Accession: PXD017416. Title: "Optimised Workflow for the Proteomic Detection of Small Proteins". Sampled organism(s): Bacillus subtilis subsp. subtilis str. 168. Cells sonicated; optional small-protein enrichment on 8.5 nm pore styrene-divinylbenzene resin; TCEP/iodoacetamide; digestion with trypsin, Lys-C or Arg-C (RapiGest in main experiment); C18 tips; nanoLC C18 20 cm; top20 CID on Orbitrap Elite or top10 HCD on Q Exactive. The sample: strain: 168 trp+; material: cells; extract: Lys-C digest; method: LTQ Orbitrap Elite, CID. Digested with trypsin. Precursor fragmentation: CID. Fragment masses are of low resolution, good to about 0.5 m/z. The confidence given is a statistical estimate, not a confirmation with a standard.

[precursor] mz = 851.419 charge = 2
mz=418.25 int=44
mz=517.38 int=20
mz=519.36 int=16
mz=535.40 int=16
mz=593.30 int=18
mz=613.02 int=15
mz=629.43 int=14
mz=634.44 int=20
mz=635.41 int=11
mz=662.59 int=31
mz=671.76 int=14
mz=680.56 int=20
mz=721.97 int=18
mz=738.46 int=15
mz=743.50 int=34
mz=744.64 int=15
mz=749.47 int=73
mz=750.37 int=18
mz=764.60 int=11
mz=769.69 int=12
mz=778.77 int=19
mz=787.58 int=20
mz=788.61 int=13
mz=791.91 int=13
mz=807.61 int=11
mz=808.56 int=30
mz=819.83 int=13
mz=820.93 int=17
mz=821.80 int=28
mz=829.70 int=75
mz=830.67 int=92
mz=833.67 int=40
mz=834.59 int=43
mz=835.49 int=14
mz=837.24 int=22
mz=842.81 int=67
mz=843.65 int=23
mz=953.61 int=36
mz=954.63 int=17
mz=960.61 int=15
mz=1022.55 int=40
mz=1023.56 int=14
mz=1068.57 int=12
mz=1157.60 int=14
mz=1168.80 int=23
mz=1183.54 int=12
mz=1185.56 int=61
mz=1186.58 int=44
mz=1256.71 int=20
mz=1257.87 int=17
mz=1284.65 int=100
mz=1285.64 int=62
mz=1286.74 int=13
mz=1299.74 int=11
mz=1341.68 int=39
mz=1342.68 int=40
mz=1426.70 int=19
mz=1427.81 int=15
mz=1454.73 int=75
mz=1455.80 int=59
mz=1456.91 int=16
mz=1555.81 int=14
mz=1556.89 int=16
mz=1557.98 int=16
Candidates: {"TNFRDDC[Carbamidomethyl]LYVGITK": 0.99}
Modifications: carbamidomethylation on C7 | Monoisotopic mass: 1700.8192 Da | Share of listed intensity explained: 54% | Protein: NAD kinase 2 (nadK2, O34934) | Residues: 62-75 | Species: Bacillus subtilis | Precursor neutral mass: 1700.823 Da | Order not fixed by the main ion series: T1-R4, C7-L8
Fragment ions: y4 (418.25); y5 (517.38); b4 (519.36); b9^2+ (593.30); b5 (634.44); b5 13C (635.41); y6 (680.56); b6 (749.47); b6 13C (750.37); precursor-H2O^2+ (842.81); y8 (953.61); y8 13C (954.63); b8 (1022.55); b8 13C (1023.56); y9 (1068.57); a9 (1157.60); y10 (1183.54); b9 (1185.56); b9 13C (1186.58); b10 (1284.65); b10 13C (1285.64); b11 (1341.68); b11 13C (1342.68); b12 (1454.73); b12 13C (1455.80); b13 (1555.81); b13 13C (1556.89)